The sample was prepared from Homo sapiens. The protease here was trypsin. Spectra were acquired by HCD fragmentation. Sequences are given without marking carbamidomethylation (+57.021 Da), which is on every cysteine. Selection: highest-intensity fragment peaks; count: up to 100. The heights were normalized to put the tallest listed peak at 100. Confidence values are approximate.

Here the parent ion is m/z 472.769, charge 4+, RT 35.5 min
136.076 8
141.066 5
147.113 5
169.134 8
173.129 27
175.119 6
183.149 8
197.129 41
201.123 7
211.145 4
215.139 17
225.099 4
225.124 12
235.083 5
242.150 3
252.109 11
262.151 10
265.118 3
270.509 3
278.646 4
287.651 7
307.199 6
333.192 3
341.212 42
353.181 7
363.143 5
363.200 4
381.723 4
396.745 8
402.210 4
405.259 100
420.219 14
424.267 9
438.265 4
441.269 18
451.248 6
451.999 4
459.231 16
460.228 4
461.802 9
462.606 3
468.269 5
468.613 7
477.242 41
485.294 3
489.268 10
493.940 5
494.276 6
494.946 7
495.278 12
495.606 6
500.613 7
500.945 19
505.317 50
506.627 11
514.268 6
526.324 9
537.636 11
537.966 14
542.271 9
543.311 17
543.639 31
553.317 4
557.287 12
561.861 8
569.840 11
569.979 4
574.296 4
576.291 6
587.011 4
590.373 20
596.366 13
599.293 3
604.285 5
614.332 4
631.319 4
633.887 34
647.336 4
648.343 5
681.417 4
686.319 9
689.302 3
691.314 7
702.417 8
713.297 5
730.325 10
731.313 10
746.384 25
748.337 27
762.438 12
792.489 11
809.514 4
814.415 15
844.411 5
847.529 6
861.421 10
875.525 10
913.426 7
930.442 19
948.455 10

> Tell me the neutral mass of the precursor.
Neutral mass: 1887.047 Da; formula: (m/z − 1.00728) × 4.

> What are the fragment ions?
147.113 (y1+ +K), 307.199 (y5++), 809.514 (y7+ +PV), 405.259 (y7++), 270.509 (y7+++), 461.802 (y8++ +I), 505.317 (y9++ +S), 561.861 (y10++ +L), 590.373 (y11++ +G), 633.887 (y12++ +S), 702.417 (y13++ +H), 468.613 (y13+++), 506.627 (y14+++ +N), 587.011 (y16+++ +LQ), 596.366 (y5-NH3+), 792.489 (y7-NH3+), 396.745 (y7-NH3++), 225.124 (b2-H2O+), 353.181 (b3-H2O+), 604.285 (b5-H2O+), 691.314 (b6-H2O+), 748.337 (b7-H2O+), 861.421 (b8-H2O+), 948.455 (b9-H2O+), 215.139 (a2+), 468.269 (prec-H2O++++)

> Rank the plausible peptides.
1. ELQNHSGLSIPVPRGRK 0.99

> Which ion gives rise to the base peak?
The peak at m/z 405.259 is the ion y7++, which here means the last 7 residues (PVPRGRK), charge 2+.